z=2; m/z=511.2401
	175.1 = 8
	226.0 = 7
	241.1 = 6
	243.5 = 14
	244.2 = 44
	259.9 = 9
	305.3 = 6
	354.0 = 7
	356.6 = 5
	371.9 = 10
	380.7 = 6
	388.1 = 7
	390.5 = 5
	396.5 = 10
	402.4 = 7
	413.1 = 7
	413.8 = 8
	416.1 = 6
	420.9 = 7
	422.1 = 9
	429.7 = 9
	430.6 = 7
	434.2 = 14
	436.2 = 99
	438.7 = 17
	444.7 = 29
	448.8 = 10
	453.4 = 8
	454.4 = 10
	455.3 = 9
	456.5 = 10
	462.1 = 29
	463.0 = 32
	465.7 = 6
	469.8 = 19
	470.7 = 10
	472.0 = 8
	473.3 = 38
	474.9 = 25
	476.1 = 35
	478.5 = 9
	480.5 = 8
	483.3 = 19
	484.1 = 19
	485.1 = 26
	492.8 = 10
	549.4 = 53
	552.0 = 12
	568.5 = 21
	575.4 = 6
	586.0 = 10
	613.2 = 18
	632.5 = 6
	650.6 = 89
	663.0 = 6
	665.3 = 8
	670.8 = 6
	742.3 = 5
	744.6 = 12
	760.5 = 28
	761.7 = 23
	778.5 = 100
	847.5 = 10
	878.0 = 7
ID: DQQTLC[Carbamidomethyl]TR - very high
Modifications: carbamidomethylation on C6
Formula: C39H68N14O16S
Error: -0.2 ppm
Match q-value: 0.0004
Taxon: Bos taurus
Neutral mass: 1020.466 Da
Residues whose order the peaks leave open: D1-Q2, C6-T7
Fragment assignments: {"778.5": "y6", "436.2": "y3", "650.6": "y5", "549.4": "y4", "244.2": "b2", "473.3": "b4", "760.5": "y6-H2O", "847.5": "b7", "175.1": "y1", "632.5": "y5-H2O"}

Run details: Sample organism: Bos taurus. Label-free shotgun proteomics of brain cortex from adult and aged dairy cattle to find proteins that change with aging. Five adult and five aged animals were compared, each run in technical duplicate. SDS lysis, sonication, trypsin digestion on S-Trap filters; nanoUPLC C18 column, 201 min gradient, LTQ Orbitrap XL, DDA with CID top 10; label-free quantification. Sample details: material: brain cortex; health: healthy; treatment: aged (16-24 years). Peptides were generated by digestion with trypsin. The experiment used CID for fragmentation. Fragments were measured at unit resolution, so match them within 0.5 m/z.